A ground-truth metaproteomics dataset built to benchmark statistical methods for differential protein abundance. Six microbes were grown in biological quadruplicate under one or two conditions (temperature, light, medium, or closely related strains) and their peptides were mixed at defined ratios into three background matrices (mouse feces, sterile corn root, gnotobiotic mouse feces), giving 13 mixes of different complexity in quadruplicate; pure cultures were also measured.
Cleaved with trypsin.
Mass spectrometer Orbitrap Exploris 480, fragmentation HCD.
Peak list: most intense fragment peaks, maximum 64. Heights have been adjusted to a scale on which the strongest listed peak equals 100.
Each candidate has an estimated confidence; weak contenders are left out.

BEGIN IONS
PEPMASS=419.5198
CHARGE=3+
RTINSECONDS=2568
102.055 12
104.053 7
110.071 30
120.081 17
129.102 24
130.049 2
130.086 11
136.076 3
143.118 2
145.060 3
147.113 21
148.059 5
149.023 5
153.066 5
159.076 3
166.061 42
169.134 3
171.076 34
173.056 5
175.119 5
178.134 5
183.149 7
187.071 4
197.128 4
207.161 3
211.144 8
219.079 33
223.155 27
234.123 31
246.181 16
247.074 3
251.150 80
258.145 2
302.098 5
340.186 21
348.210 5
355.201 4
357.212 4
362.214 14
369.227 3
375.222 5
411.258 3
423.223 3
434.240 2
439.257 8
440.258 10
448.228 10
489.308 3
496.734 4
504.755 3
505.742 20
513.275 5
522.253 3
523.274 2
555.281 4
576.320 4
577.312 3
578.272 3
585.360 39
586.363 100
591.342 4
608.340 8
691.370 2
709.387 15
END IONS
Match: DMDGETGKFEK
Assignment confidence: confident
PTMs: none; Error: -1.2 ppm; Bonds covered: 6 of 10
Fragment ions: {"102.06": "immonium E", "104.05": "immonium M", "120.08": "immonium F", "129.10": "y(1)-H2O", "130.09": "y(1)-NH3", "147.11": "y(1)", "219.08": "a(2)", "247.07": "b(2)", "258.15": "y(2)-H2O", "302.10": "DGE internal", "355.20": "y(6)²⁺", "423.22": "y(3)", "434.24": "TGKF internal", "448.23": "y(8)²⁺", "496.73": "y(9)-H2O²⁺", "505.74": "y(9)²⁺", "608.34": "y(5)", "691.37": "y(6)-H2O", "709.39": "y(6)"}